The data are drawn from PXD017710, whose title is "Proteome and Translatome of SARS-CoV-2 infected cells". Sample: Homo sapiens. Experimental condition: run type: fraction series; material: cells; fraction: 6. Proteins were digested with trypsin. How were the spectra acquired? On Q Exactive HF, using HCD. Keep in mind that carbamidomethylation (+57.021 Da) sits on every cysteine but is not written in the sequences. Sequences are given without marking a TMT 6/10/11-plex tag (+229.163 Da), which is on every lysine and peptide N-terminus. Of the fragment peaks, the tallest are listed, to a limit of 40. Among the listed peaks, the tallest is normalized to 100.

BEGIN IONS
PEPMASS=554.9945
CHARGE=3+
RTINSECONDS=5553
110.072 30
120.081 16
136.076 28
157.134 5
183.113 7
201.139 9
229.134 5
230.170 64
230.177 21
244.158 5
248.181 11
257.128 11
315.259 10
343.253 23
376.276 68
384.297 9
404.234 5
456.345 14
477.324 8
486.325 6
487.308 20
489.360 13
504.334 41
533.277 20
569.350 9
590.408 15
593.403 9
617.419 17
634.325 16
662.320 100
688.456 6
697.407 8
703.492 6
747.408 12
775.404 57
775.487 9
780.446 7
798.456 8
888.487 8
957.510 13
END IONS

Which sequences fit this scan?
1. SSEELLSALQK, 0.99

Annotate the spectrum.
{"376.276": "y1", "504.334": "y2", "617.419": "y3", "688.456": "y4", "775.487": "y5", "404.234": "b2", "533.277": "b3", "662.320": "b4", "775.404": "b5", "888.487": "b6", "486.325": "y2-H2O", "487.308": "y2-NH3", "244.158": "y2-NH3(2+)", "957.510": "b7-H2O", "634.325": "a4", "747.408": "a5", "230.170": "tag ion"}